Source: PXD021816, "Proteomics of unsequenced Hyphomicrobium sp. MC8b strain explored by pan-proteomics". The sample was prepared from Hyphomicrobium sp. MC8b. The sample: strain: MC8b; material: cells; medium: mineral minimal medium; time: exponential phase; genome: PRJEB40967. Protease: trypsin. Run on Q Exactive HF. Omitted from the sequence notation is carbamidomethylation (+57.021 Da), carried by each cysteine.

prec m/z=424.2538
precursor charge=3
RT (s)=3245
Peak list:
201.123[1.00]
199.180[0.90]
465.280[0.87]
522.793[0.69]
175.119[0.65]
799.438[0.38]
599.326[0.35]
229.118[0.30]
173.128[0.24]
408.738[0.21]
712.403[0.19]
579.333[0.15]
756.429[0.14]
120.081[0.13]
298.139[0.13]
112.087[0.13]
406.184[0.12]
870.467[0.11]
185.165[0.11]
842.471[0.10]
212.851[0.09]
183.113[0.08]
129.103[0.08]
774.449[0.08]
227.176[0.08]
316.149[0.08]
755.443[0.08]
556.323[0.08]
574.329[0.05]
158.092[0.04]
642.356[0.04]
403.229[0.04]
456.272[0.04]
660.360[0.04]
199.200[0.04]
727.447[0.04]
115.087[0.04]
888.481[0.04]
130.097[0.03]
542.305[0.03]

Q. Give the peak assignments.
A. 175.12 = y1, 403.23 = y3, 408.74 = y7++, 465.28 = y8++, 522.79 = y9++, 579.33 = y10++, 227.18 = b2, 158.09 = y1-NH3, 542.31 = y4-NH3, 599.33 = y5-NH3, 712.40 = y6-NH3, 799.44 = y7-NH3, 456.27 = y8-H2O++, 199.18 = a2, 173.13 = int LS-CO, 183.11 = int LS-H2O, 201.12 = int LS, 229.12 = int ID, 298.14 = int DLS-H2O, 316.15 = int DLS, 112.09 = immonium R-NH3

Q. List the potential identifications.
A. LIDLSLGRVER
Conf.: firm

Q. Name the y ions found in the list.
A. y1, y3, y7, y8, y9 and y10.